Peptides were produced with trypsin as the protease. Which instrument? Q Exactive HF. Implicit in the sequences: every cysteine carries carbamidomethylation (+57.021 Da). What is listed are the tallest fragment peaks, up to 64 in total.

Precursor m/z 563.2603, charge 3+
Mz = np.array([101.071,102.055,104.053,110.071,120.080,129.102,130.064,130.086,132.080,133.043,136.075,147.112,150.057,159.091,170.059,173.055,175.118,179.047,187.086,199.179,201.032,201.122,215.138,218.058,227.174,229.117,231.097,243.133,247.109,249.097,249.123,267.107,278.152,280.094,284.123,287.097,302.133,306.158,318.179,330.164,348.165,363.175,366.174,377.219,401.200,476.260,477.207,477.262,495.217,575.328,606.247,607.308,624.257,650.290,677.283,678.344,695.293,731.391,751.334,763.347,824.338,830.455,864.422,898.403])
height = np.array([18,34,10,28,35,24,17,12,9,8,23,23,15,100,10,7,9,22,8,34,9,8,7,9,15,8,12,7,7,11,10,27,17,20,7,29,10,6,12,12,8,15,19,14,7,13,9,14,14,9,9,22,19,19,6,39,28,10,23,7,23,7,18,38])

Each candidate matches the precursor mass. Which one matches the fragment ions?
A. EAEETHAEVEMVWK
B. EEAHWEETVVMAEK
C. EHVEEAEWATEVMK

C = EHVEEAEWATEVMK.

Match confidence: 99%
Fragment matches: a1 (102.055), imm(M) (104.053), imm(H) (110.071), y1-H2O (129.102), y1-NH3 (130.086), y1 (147.112), imm(W) (159.091), int(VE-CO) (201.122), int(VE) (229.117), int(TE) (231.097), b2-H2O (249.097), b2 (267.107), y2 (278.152), int(ATE-H2O) (284.123), int(ATE) (302.133), int(TEV) (330.164), b3-H2O (348.165), b3 (366.174), y3 (377.219), int(ATEV) (401.200), b4-H2O (477.207), b4 (495.217), b5-H2O (606.247), y5 (607.308), b5 (624.257), b6-H2O (677.283), y6 (678.344), b6 (695.293), b7 (824.338), y7 (864.422)